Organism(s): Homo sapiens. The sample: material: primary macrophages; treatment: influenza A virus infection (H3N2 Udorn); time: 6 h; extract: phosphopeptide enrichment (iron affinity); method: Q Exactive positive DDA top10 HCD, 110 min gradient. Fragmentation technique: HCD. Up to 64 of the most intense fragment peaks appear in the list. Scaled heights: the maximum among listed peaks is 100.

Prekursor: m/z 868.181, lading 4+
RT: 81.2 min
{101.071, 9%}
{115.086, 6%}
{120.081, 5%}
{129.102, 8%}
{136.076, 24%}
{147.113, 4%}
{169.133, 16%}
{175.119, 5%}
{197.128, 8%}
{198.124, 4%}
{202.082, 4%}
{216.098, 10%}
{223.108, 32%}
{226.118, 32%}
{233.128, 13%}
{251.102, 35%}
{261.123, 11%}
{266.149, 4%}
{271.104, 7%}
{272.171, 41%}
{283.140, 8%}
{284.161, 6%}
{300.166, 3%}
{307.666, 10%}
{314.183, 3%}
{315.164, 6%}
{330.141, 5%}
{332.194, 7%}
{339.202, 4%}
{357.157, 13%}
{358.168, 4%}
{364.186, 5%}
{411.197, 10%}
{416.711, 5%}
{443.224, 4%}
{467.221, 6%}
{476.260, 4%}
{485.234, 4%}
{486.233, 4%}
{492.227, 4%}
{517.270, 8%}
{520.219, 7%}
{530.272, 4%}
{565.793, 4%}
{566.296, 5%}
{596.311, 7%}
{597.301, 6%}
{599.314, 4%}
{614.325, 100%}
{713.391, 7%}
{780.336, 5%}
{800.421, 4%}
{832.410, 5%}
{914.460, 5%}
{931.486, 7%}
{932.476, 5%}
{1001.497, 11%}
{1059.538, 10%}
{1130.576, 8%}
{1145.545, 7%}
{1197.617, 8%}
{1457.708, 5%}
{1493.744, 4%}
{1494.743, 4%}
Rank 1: SYIPQIHMGPAVQAPQMYPYPVSNSVPGQQGK
Probability correct: 0.90
Runners-up: none
Modified residues: none
Formula: C156H237N41O45S2
Intensity explained: 73%
Cleavages seen: 12 of 31
Protein match: Ataxin-2-like protein (ATXN2L, Q8WWM7)
Location: 712-743
Residues whose order the peaks leave open: S1-Y2, P4-A14, P15-Y20, P21-V22, G28-Q29, Q30-G31
Explained peaks: 614.325 y6; 251.102 b2; 223.108 a2; 226.118 int. PQ; 136.076 imm(Y); 169.133 int. PV-CO; 357.157 int. PQM; 233.128 int. YP-CO; 261.123 int. YP; 1001.497 y10; 307.666 y6++; 411.197 int. PGQQ; 101.071 imm(Q); 283.140 int. PGQ; 197.128 int. PV; 1197.617 y12; 129.102 y1-H2O; 517.270 y5; 520.219 int. PQMY; 713.391 y7; 332.194 y3; 284.161 int. PVS; 597.301 y6-NH3; 315.164 y3-NH3; 780.336 int. PQMYPY; 364.186 b3; 914.460 y9; 800.421 y8; 198.124 int. PQ-CO; 339.202 int. IPQ; 147.113 y1; 1494.743 b14 iso1; 202.082 int. SN; 443.224 b4-H2O; 485.234 int. PVSNS; 266.149 int. PVS-H2O; 599.314 y12++; 1493.744 b14; 476.260 int. PQIH; 314.183 y3-H2O